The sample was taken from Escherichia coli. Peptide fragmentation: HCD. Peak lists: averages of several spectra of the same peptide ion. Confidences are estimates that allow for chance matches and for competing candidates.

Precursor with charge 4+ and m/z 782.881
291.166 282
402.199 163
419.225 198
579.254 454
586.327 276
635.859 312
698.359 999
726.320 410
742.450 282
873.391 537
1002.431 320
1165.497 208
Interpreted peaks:
291.166: y3
419.225: y4
579.254: y5
726.320: y6
873.391: y7
1002.431: y8
1165.497: y9
586.327: b11²⁺
635.859: b12²⁺
402.199: y4-NH3
Candidate sequences:
1) KAPKLENTAFAVFSLGDSSYEFFC(+57.02)QSGK	probable
Theoretical neutral mass: 3127.4961 Da | Share of listed intensity explained: 71% | Protein match: Sulfite reductase [NADPH] flavoprotein alpha-component (cysJ, P38038) | Location: 139-166